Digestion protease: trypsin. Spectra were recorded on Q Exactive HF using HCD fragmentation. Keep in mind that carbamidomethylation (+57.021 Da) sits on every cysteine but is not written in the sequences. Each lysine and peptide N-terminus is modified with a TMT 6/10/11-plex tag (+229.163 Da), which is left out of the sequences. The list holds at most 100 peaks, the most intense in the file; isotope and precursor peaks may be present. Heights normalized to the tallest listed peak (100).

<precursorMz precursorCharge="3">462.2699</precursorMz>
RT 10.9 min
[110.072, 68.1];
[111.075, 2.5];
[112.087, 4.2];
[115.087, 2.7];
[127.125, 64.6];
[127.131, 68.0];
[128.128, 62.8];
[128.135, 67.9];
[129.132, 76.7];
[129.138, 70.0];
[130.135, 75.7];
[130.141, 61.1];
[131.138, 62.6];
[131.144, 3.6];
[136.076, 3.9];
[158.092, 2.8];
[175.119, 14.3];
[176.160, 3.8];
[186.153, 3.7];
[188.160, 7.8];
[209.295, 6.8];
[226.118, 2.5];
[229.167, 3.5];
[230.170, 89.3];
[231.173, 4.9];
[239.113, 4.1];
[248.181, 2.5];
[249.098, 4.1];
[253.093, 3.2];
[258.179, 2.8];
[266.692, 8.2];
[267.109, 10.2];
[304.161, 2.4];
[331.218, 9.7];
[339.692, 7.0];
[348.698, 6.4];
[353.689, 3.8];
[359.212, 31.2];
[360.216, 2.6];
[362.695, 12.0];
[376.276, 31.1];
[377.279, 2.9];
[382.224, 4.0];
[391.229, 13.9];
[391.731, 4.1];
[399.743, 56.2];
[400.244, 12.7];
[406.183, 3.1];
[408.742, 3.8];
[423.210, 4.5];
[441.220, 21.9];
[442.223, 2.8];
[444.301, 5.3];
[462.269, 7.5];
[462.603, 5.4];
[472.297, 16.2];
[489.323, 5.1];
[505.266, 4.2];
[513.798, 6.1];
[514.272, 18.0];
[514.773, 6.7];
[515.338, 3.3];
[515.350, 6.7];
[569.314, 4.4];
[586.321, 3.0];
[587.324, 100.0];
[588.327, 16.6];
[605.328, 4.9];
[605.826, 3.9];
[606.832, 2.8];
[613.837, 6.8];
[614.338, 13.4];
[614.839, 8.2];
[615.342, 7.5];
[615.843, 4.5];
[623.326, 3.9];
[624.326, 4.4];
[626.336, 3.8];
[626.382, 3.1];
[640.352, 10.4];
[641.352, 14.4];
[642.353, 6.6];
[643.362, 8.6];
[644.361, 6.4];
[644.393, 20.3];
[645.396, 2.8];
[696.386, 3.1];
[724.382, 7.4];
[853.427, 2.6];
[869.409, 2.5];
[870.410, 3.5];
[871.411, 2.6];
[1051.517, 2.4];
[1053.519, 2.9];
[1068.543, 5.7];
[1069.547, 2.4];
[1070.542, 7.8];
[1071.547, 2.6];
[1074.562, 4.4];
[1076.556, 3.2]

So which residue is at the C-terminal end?
Lysine (K).

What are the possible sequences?
ELDHERK
Estimated confidence: probable

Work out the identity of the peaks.
110.072 immonium H, 111.075 immonium H M+1, 112.087 immonium R-NH3, 127.125 reporter ion, 127.131 reporter ion, 128.128 reporter ion, 128.135 reporter ion, 129.132 reporter ion, 129.138 reporter ion, 130.135 reporter ion, 130.141 reporter ion, 131.138 reporter ion, 131.144 reporter ion, 230.170 whole tag, 231.173 whole tag M+1, 239.113 int. HE-CO, 249.098 int. HE-H2O, 253.093 int. DH, 258.179 y2-NH3²⁺, 266.692 y2²⁺, 267.109 int. HE, 353.689 b4-H2O²⁺, 359.212 b1, 360.216 b1 M+1, 362.695 b4²⁺, 376.276 y1, 377.279 y1 M+1, 391.229 y4-NH3²⁺, 391.731 y4-NH3²⁺ M+1, 399.743 y4²⁺, 400.244 y4²⁺ M+1, 423.210 int. HER, 444.301 a2, 462.269 precursor³⁺, 462.603 precursor³⁺ M+1, 472.297 b2, 505.266 b6²⁺, 513.798 y6²⁺, 515.350 y2-NH3, 569.314 b3-H2O, 587.324 b3, 588.327 b3 M+1, 644.393 y3-NH3, 645.396 y3-NH3 M+1, 696.386 a4, 724.382 b4, 853.427 b5

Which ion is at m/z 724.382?
m/z 724.382 is labelled b4, which refers to the first 4 residues (ELDH), charge 1+.